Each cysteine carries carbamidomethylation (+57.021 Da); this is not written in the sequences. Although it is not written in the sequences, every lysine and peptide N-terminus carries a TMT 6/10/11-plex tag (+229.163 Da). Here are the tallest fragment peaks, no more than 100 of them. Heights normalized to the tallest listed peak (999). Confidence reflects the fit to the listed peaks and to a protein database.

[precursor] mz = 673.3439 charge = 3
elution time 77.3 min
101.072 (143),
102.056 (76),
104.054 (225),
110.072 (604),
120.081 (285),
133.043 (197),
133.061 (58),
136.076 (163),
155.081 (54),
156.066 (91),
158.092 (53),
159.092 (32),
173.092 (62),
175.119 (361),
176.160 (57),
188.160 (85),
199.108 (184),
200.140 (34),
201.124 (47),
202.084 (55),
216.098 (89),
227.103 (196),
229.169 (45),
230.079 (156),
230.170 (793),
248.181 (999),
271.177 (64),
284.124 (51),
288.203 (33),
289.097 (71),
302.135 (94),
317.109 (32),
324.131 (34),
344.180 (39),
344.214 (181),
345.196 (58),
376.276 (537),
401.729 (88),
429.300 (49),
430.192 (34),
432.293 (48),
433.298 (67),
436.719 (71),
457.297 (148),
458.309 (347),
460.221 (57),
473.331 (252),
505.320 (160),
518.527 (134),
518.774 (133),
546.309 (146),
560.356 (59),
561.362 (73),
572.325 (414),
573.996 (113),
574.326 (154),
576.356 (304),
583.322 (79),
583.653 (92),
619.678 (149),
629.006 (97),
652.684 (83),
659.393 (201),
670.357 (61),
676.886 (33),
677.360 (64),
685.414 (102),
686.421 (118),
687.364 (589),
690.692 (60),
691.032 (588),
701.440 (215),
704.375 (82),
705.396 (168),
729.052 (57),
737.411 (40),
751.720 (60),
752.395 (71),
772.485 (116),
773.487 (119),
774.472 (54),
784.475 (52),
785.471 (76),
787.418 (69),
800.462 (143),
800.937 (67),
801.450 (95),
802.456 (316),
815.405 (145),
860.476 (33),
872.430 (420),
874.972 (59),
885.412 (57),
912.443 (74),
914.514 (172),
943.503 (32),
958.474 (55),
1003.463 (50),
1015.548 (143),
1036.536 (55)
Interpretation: NIDDQGMTNINDGLLR 99%
Modified residues: only the fixed ones
Molecular formula: C80[13C]4H141N24[15N]O30S
Calculated monoisotopic mass: 2017.0101 Da
Bond coverage: 11 of 15
Protein: Inter-alpha-trypsin inhibitor heavy chain H3 (ITIH3, A0ABI8ADJ3)
Species: Felis catus
Precursor neutral mass: 2017.010 Da
Order not fixed by the main ion series: D4-Q5, I10-D12, G13-L14
Peak labels:
whole tag 230.17
b6 872.43
b3 572.33
y1 175.12
y4 458.31
Imm-M 104.05
b1 344.21
y8 914.51
b2 457.30
b5 815.41
y7 800.46
y9 1015.55
Imm-Q 101.07
a5 787.42
y2-17 271.18
y6-17 670.36
internal MTNI 460.22
y1-17 158.09
b7 1003.46
a2 429.30
y2 288.20

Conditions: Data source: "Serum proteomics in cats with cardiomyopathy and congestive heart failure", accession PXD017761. The material is from Felis catus. Experimental condition: material: serum. The digestion used trypsin. The instrument was Q Exactive.